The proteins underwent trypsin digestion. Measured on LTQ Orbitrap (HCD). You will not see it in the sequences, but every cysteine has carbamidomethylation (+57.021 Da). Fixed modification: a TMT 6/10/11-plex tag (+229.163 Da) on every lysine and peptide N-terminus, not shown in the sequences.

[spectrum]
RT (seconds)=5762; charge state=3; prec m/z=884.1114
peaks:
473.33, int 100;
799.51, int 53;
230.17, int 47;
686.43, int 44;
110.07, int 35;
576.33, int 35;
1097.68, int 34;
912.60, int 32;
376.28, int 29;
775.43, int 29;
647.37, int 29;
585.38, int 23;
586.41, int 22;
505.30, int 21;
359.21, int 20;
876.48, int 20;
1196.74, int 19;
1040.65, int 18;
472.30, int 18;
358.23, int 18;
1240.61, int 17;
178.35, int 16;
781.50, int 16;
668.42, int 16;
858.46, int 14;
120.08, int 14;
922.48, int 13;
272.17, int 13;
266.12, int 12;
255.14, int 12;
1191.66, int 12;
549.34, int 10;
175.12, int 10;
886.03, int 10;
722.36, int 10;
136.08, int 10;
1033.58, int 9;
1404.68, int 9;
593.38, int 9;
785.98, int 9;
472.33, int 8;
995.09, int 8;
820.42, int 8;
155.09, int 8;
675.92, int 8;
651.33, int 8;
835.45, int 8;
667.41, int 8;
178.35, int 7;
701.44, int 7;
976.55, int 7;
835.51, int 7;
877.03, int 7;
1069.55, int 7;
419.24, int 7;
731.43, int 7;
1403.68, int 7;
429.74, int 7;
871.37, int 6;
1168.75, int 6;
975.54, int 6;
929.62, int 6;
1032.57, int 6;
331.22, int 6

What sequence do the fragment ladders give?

Neutral mass 2649.312 Da (precursor m/z 884.1114, 3+).

y ladder as read from the C-terminus, with water plus a proton (19.018) as the base:
y1 175.12: +156.10 = R
y2 272.17: +97.05 = P
y3 419.24: +147.07 = F
y5 651.33: +232.09 = maybe M + T; order not shown
y6 722.36: +71.03 = A
y7 835.45: +113.09 = L/I
y8 922.48: +87.03 = S
y9 1069.55: +147.07 = F
y11 1240.61: +171.06 = maybe G + N; order not shown
y12 1403.68: +163.07 = Y
MH+ - last y ion: 1246.64 = a gap (residues unknown)

b ladder (N-terminus first), start = proton (1.007):
b1 358.23: +357.22 = Q with the terminal +229.16
b2 505.30: +147.07 = F
b3 576.33: +71.03 = A
b4 647.37: +71.04 = A
b5 775.43: +128.06 = Q
b6 876.48: +101.05 = T
b7 975.54: +99.06 = V
b8 1032.57: +57.03 = G

The complement of y 1403.68 lies 215.08 from b 1032.57: maybe N + T, or Q + S; order not shown

That gives QFAAQTVG[215.08]Y[171.06]FSLA[232.09]FPR; these steps do not settle the rest. L = Leu or Ile.

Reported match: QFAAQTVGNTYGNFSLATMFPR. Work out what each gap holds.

NT weighs 215.091, for the gap of 215.08.
GN weighs 171.064, for the gap of 171.06.
TM weighs 232.088, for the gap of 232.09.
Peptide mass: 2649.321 Da (calculated).

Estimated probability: 99%
Labelled peaks: imm. F 120.08; imm. Y 136.08; y1+ 175.12; cleaved tag 230.17; y2-NH3+ 255.14; y2+ 272.17; b1+ 358.23; y3+ 419.24; b2+ 505.30; b3+ 576.33; b4+ 647.37; y5+ 651.33; y6+ 722.36; b5+ 775.43; y7+ 835.45; b6-H2O+ 858.46; b6+ 876.48; y8+ 922.48; b7+ 975.54; b8+ 1032.57; y9+ 1069.55; y11+ 1240.61; y12+ 1403.68; y12+ isotope 1404.68
Probable second peptide in the scan: EILTLLQGVHQGTGFQDIPK (3+, m/z 884.85): y1+ 376.28; b2+ 472.30; y2+ 473.33; b3+ 585.38; y3+ 586.41; b4+ 686.43; y4+ 701.44; b5+ 799.51; b6+ 912.60; y7+ 1033.58; b7+ 1040.65; b8+ 1097.68; y9+ 1191.66; b9+ 1196.74